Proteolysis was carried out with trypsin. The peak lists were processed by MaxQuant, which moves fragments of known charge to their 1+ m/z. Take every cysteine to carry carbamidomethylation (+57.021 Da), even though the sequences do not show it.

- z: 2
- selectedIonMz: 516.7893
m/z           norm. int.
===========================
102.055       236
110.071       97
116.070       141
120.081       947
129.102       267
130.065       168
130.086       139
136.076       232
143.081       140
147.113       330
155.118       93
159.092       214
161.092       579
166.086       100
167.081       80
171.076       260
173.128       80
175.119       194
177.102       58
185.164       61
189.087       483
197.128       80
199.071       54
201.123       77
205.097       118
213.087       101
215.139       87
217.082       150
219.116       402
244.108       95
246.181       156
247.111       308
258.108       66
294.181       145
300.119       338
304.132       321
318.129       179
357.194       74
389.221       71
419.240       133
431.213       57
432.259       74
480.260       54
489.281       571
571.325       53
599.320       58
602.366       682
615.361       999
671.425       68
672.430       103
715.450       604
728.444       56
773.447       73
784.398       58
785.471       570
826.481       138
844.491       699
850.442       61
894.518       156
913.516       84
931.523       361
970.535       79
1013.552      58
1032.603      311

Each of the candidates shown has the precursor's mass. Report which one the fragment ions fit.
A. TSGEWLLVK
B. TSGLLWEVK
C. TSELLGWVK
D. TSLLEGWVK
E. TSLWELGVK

Choice C, TSELLGWVK. For the b and y ions, the match counts are 5 for A, 5 for B, 11 for C, 7 for D and 5 for E.

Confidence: 0.99
Annotated peaks: 844.491: y7, 602.366: y5, 715.450: y6, 161.092: a2, 489.281: y4, 189.087: b2, 931.523: y8, 300.119: b3-H2O, 147.113: y1, 129.102: y1-H2O, 171.076: b2-H2O, 102.055: Imm-E, 159.092: Imm-W, 318.129: b3, 246.181: y2, 217.082: int SE, 130.086: y1-NH3, 826.481: y7-H2O, 244.108: int GW, 913.516: y8-H2O, 357.194: int LGW, 432.259: y3, 431.213: b4, 199.071: int SE-H2O